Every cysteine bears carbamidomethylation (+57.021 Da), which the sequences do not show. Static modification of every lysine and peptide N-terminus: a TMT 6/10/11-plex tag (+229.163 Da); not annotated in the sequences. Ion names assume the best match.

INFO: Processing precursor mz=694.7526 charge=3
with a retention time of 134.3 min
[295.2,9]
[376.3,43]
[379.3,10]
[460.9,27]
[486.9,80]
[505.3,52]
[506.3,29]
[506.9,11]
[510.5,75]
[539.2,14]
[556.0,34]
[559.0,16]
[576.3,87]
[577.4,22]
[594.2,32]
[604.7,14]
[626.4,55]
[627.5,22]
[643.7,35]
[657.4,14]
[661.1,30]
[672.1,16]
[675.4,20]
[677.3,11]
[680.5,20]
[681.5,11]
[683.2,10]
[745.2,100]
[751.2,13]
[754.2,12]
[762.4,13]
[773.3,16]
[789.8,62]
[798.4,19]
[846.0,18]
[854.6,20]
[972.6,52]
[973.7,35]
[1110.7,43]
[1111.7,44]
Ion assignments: 745.2 b12-18^2, 576.3 y3, 486.9 y7^2, 789.8 b13^2, 626.4 b4, 505.3 y2, 972.6 y7, 1110.7 b8, 376.3 y1, 973.7 y7+i, 556.0 b8^2, 661.1 b10^2, 577.4 y3+i, 627.5 b4+i, 675.4 y4, 680.5 y10^2, 604.7 b9^2, 657.4 y4-18, 762.4 y5, 754.2 b12^2
Match: GILLPQCVPLSVAEK 99%
Error: +1.7 ppm
Explained intensity: 65%
Backbone bonds with an ion: 9 of 14
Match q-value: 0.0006
Neutral mass: 2081.236 Da

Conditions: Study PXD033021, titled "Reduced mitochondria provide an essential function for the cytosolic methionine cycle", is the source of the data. Organism(s): Paratrimastix pyriformis. The sample: material: cells; tmt channels: differential centrifugation subcellular fractions (LOPIT). The sample was digested using trypsin. Mass spectrometer: Orbitrap Fusion. Fragmentation method: CID. The fragment scans are low resolution (about ±0.5 m/z).